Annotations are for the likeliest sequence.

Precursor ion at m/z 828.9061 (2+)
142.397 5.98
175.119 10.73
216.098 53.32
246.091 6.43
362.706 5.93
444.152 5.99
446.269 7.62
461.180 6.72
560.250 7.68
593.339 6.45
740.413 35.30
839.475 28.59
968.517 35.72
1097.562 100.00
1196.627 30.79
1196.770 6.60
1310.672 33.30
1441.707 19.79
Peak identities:
| m/z | ion |
|---|---|
| 175.119 | y1+ +R |
| 446.269 | y4+ +SIA |
| 593.339 | y5+ +F |
| 740.413 | y6+ +F |
| 839.475 | y7+ +V |
| 968.517 | y8+ +E |
| 1097.562 | y9+ +E |
| 1196.627 | y10+ +V |
| 1310.672 | y11+ +N |
| 1441.707 | y12+ +M |
| 216.098 | b2+ +TN |
| 461.180 | b4+ +MN |
| 560.250 | b5+ +V |
| 444.152 | b4-NH3+ |
| 246.091 | internal NM |
Possible identities:
* TNMNVEEVFFSIAR | 99%
Mods: none; Calculated mass: 1655.7977 Da; Error: -0.1 ppm; Share of listed intensity explained: 95%; Cleavages seen: 10 of 13; Neutral mass: 1655.798 Da; Order not fixed by the main ion series: T1-N2, S11-A13

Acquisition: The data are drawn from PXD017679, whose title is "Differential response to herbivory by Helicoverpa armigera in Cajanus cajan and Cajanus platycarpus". Source species: Cajanus cajan. Conditions of this sample: material: leaf. The sample was digested using trypsin. The spectra were recorded on Q Exactive HF.